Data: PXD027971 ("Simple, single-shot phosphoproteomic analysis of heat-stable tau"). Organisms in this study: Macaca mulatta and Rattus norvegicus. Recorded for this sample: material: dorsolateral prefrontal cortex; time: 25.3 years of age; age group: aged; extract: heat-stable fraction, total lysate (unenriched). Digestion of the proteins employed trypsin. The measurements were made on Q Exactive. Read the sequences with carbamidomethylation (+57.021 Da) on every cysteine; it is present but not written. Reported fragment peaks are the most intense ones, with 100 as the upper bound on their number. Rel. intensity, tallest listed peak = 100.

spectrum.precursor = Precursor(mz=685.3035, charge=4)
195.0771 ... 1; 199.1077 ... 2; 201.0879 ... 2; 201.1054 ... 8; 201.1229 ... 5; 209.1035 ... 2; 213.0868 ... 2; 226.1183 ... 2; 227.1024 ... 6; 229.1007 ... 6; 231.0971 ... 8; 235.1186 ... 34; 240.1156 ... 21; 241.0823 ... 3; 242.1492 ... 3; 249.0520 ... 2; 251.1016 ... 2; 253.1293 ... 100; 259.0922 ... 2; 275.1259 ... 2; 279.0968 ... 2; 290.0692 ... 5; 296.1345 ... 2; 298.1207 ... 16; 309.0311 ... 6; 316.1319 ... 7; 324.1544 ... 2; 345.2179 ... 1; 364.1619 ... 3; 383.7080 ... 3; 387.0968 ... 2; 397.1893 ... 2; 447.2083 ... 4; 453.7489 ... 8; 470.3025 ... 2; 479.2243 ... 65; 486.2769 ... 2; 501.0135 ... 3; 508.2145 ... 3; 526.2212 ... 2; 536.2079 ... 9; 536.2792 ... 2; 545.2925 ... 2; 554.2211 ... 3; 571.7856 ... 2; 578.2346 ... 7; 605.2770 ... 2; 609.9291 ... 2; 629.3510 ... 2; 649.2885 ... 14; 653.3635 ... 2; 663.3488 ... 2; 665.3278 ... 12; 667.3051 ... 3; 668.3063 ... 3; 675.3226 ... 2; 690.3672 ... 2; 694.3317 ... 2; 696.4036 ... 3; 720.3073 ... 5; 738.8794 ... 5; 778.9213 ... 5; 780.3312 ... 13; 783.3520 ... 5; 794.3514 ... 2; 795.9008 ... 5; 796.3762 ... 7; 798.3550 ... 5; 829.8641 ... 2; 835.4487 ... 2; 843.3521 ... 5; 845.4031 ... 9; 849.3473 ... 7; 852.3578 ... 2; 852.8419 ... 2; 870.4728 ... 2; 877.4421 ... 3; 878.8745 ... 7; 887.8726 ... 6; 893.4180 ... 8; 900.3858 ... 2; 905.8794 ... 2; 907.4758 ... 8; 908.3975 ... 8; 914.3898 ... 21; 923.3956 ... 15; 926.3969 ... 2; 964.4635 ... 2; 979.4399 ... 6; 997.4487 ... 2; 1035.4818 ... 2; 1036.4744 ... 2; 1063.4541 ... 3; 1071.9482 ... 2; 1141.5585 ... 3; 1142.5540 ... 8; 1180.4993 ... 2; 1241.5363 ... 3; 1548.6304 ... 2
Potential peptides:
1. EETGHLMQAEDTSHHAAPMSVPEPH, secure
PTMs: none
Molecular formula: C114H172N34O41S2
Calculated mass: 2737.1861 Da
Precursor error: -0.4 ppm
Observed mass: 2737.185 Da
Order not fixed by the main ion series: T3-H5, E10-H15, S20-V21, P22-E23, P24-H25
Interpreted peaks:
ion	m/z
y2	253.13
y4	479.22
y2-H2O	235.12
b17-H2O 2+	914.39
y4 2+	240.12
int PMS-H2O	298.12
b17 2+	923.40
b6-H2O	649.29
b7-H2O	780.33
y6	665.33
b5-H2O	536.21
int PM-CO	201.11
y8	893.42
b8-H2O	908.40
a2	231.10
int PMS	316.13
y7	796.38
b16-H2O 2+	878.87
b9-H2O	979.44
int PE	227.10
int PM	229.10
b16 2+	887.87
b15-H2O 2+	843.35
b7	798.36
y8 2+	447.21
y3-H2O	364.16
b6	667.31
b2-H2O	241.08
b5	554.22
b8	926.40
b14-H2O	1548.63
b20-H2O 2+	1071.95
b9	997.45
int TGH	296.13
b15 2+	852.36
int PEP	324.15
y9	964.46
y10	1035.48
b2	259.09
int AE	201.09
int HA	209.10
int PE-CO	199.11
int HH	275.13